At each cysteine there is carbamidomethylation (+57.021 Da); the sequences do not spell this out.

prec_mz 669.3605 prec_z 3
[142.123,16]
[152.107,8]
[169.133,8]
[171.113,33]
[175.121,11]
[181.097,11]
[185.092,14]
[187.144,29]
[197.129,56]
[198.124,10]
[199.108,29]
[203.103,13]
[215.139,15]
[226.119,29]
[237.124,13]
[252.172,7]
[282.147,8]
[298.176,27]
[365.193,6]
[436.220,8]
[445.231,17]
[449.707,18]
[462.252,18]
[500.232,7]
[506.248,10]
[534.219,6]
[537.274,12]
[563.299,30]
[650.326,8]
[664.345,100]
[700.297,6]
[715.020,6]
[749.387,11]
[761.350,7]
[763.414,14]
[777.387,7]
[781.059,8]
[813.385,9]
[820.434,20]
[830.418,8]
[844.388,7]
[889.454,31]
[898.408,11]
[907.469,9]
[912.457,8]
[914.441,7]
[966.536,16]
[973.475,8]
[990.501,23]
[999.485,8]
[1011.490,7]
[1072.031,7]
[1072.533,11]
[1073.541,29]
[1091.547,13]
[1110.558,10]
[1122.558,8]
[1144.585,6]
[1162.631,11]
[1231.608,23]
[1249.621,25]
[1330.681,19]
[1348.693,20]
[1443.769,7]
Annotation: none
Peptide call: no reliable match
Neutral mass: 2005.060 Da

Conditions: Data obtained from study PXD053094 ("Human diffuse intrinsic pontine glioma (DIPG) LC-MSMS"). Origin (species): Homo sapiens. Protein cleavage by trypsin. MS/MS on Q Exactive HF, fragmentation by HCD.